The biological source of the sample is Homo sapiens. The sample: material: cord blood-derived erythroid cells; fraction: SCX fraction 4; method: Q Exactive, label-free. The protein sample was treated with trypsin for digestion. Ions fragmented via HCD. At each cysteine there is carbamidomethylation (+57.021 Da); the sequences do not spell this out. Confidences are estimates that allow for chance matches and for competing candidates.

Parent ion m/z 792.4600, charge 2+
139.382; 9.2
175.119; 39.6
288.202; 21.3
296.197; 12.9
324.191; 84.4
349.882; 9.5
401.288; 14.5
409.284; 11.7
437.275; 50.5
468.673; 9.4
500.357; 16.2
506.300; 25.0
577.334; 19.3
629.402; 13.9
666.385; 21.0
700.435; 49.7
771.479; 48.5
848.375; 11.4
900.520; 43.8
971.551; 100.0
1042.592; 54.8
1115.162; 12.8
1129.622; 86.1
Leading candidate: QVLLSAAEAAEVILR isolated at M+1 - 0.85; or something unlisted - 0.15
Formula: C70H123N19O22
Theoretical neutral mass: 1581.9090 Da
Organism: Homo sapiens
Order not fixed by the main ion series: Q1-L4
Ion assignments: 175.119 y1, 288.202 y2, 401.288 y3, 500.357 y4, 629.402 y5, 700.435 y6, 771.479 y7, 900.520 y8, 971.551 y9, 1042.592 y10, 1129.622 y11, 324.191 b3-NH3, 437.275 b4-NH3, 666.385 b7-NH3